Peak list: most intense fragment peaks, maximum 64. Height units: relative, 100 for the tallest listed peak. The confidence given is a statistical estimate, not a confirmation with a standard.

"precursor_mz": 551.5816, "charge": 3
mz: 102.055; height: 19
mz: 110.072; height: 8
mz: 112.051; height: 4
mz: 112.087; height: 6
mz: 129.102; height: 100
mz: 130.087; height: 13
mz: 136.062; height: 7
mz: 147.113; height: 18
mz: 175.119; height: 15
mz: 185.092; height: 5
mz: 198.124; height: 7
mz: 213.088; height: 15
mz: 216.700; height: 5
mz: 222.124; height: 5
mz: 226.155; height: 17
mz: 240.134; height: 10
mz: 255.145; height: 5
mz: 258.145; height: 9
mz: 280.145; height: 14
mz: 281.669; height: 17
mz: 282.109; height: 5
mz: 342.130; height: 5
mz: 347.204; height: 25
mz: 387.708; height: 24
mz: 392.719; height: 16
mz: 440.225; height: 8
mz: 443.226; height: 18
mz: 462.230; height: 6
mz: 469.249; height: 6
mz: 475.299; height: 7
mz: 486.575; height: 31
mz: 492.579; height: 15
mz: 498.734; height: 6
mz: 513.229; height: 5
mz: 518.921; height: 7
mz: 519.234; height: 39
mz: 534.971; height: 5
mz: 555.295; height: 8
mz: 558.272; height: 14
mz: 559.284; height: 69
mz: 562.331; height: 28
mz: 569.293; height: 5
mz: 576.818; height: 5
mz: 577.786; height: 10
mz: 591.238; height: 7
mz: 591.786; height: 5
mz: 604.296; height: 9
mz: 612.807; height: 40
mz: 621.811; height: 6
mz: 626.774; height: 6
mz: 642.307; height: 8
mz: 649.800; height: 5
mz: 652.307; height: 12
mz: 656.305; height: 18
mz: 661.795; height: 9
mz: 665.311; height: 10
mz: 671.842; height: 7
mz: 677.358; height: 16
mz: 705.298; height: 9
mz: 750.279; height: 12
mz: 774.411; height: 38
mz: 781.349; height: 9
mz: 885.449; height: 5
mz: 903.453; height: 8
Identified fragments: 175.119 is y1 +R, 347.204 is y3 +AT, 475.299 is y4 +K, 562.331 is y5 +S, 281.669 is y5(2+), 677.358 is y6 +D, 774.411 is y7 +P, 387.708 is y7(2+), 903.453 is y8 +E, 558.272 is y10(2+) +PD, 750.279 is b7, 885.449 is y8-18, 443.226 is y8-18(2+), 649.800 is y13-98(2+), 240.134 is b2-17, 440.225 is b5-98, 652.307 is b7-98, 781.349 is b8-98, 518.921 is parent-98(3+), 342.130 is int. PDE, 102.055 is imm(E), 112.087 is imm(R-17)
Best candidate: KQGGS(ph)PDEPDSKATR, almost certain, 99%
Modified residues: phosphorylation on S5
Elemental formula: C63H106N21O29P
Calculated monoisotopic mass: 1651.7203 Da
Matched intensity: 34%
Backbone bonds with an ion: 8 of 14
From protein: A-kinase anchor protein 8-like (AKAP8L, Q9ULX6)
Location: 279-293

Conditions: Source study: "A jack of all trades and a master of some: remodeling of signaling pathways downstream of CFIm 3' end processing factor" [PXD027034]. Taxonomy: Homo sapiens. The sample: material: cultured cells (cell line). Data were collected on Q Exactive HF.